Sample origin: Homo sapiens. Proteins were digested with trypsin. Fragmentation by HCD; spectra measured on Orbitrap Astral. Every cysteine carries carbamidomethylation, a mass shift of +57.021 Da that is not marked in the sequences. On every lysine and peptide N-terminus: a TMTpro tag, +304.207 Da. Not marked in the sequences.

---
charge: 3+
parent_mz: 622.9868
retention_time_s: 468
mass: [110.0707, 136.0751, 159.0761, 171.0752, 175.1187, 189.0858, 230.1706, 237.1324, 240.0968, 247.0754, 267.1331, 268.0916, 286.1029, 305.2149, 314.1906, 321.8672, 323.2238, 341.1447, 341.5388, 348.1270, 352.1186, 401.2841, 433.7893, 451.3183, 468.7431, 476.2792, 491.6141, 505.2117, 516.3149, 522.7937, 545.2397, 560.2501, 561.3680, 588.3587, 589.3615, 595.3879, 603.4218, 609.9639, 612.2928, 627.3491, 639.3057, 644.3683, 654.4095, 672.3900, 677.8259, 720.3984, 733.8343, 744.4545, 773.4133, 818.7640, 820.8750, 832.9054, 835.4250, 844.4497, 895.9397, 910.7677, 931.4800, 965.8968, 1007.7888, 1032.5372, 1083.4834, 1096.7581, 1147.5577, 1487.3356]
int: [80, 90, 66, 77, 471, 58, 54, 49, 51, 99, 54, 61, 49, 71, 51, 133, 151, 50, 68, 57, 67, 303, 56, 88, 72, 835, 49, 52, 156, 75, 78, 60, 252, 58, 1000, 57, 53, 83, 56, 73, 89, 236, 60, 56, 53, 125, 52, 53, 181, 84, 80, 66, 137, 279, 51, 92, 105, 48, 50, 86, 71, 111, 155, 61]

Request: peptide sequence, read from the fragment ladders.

In neutral form, the 3+ precursor at m/z 622.9868 has a mass of 1865.939 Da.

y ladder (C-terminus first), start = water + proton (19.018):
y1 175.1187: +156.1009 = R
y3 401.2841: +226.1654 = a gap consistent with L/I + L/I
y4 516.3149: +115.0308 = D
y5 644.3683: +128.0534 = Q
y6 773.4133: +129.0450 = E
y7 844.4497: +71.0364 = A
y8 931.4800: +87.0303 = S
y9 1032.5372: +101.0572 = T
y10 1147.5577: +115.0205 = D
What is left from the last y ion to MH+: 719.39 = an unassigned stretch

Series: b; read from: N-terminus; start: a proton (1.007):
b2 476.2792: +475.2719 = possibly G + N, after taking off the terminal +304.21 (order not shown)
b3 589.3615: +113.0823 = L/I
b4 720.3984: +131.0369 = M
b5 835.4250: +115.0266 = D

Reading, N- to C-terminus: <gap 475.2719>LMDTSAEQD<gap 226.1654>R (unresolved stretches are given as masses). Read L as L or I.

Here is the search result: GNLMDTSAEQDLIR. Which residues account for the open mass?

475.2719 = (+304.21)-GN (calculated 475.272)
226.1654 = LI (calculated 226.168)
The peptide's calculated mass is 1865.948 Da.

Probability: 99%
Ions assigned: [(159.0761, "int(SA)"), (171.0752, "int(TS-H2O)"), (175.1187, "y1"), (189.0858, "int(TS)"), (247.0754, "int(MD)"), (305.2149, "tag ion"), (401.2841, "y3"), (476.2792, "b2"), (516.3149, "y4"), (561.3680, "a3"), (589.3615, "b3"), (627.3491, "y5-NH3"), (644.3683, "y5"), (720.3984, "b4"), (773.4133, "y6"), (835.4250, "b5"), (844.4497, "y7"), (931.4800, "y8"), (1032.5372, "y9"), (1147.5577, "y10")]